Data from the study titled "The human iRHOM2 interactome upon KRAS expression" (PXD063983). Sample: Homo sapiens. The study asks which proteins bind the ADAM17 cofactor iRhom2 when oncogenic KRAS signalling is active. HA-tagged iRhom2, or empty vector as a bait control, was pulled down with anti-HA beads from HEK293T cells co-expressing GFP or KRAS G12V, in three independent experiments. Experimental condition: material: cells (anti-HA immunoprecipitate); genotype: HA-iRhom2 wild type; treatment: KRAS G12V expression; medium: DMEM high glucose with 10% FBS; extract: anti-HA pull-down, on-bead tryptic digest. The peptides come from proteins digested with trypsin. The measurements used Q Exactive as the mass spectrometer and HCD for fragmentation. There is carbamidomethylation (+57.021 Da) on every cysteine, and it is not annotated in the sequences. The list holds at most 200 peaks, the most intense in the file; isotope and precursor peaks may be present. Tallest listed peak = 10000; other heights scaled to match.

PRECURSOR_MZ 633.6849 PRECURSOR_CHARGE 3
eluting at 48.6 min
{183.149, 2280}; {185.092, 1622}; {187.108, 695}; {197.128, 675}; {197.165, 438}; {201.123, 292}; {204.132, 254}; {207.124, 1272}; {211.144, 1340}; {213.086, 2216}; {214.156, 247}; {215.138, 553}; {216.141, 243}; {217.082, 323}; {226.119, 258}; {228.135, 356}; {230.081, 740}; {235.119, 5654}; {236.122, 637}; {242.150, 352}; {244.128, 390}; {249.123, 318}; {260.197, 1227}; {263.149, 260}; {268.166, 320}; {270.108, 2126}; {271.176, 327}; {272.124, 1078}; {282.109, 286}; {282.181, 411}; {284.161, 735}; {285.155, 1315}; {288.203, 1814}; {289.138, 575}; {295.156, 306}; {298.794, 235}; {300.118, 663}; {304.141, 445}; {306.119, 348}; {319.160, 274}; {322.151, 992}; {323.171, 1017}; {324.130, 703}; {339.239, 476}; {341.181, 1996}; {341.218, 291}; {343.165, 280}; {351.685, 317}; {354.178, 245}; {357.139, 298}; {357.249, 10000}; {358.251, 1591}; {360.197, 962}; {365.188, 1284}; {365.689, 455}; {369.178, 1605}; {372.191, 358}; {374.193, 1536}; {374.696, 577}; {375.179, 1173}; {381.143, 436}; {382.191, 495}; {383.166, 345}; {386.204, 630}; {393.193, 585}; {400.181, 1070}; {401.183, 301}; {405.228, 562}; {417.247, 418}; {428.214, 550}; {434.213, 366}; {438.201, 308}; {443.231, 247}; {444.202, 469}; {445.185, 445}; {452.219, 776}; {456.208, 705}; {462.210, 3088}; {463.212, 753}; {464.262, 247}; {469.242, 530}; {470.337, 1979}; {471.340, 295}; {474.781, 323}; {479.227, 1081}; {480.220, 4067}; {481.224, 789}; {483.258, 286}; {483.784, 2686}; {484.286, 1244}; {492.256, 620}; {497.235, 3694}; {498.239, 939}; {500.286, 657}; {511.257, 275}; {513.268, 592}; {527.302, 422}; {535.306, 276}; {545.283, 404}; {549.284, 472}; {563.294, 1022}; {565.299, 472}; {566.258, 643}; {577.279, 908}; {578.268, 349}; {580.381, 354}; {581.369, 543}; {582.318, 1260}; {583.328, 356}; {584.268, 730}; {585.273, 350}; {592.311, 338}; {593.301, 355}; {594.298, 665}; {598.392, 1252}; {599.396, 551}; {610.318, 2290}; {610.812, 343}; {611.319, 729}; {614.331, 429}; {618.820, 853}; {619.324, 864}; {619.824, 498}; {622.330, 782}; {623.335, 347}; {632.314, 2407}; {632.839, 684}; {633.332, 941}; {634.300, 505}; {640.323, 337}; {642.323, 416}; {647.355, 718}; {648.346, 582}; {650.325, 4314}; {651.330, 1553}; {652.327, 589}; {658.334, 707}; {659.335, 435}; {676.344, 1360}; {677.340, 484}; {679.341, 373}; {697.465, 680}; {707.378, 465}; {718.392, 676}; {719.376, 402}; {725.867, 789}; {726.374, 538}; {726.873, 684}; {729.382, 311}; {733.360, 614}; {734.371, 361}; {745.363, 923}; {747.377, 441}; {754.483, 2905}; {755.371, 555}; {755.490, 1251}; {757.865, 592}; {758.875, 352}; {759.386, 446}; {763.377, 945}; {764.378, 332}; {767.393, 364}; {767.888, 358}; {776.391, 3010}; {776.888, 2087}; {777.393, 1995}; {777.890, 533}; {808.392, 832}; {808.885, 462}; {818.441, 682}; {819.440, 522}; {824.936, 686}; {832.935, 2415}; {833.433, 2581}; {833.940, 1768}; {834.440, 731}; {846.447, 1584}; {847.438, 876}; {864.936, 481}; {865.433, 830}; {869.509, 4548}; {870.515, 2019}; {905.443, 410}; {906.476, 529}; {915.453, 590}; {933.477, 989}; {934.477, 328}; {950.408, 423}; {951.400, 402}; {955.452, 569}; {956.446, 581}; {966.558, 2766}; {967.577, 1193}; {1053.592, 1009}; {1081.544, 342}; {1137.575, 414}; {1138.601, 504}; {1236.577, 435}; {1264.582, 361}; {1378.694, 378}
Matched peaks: y(2) 260.197, b(3) 268.166, internal PDG 270.108, internal DGV 272.124, internal SPD-H2O 282.109, internal SPV 284.161, internal GVQ 285.155, internal SPD 300.118, internal PHS-H2O 304.141, internal PHS 322.151, y(3)-H2O 339.239, internal VQI 341.218, internal SPDG 357.139, y(3) 357.249, y(3) isotope 358.251, b(8)-H2O++ 365.188, b(8)-H2O++ isotope 365.689, internal PDGV 369.178, b(8)++ 374.193, b(8)++ isotope 374.696, internal HSAS 383.166, internal DGVQ 400.181, internal DGVQ isotope 401.183, b(4) 405.228, a(5) 464.262, y(4) 470.337, y(4) isotope 471.340, y(9)-H2O++ 474.781, internal PHSAS 480.220, internal PHSAS isotope 481.224, y(9)++ 483.784, y(9)++ isotope 484.286, b(5) 492.256, internal PDGVQ 497.235, internal PDGVQ isotope 498.239, y(10)++ 527.302, b(6)-H2O 545.283, b(6) 563.294, y(5)-NH3 581.369, y(5) 598.392, y(5) isotope 599.396, internal PDGVQI 610.318, internal PDGVQI isotope 611.319, a(7) 622.330, a(7) isotope 623.335, b(14)-H2O++ 642.323, b(7) 650.325, b(7) isotope 651.330, b(7) 2nd isotope 652.327, y(6) 697.465, b(8) 747.377, y(7) 754.483, y(7) isotope 755.490, b(9) 846.447, y(8) 869.509, y(8) isotope 870.515, b(10) 933.477, b(10) isotope 934.477, y(9) 966.558, y(10) 1053.592
Hits:
1. GIPHSASPVSPDGVQIPLK: firm, 99%
Modified residues: none | Explained intensity: 44% | Bonds covered: 15 of 18 | Taxon: Homo sapiens | Order not fixed by the main ion series: G1-P3, L18-K19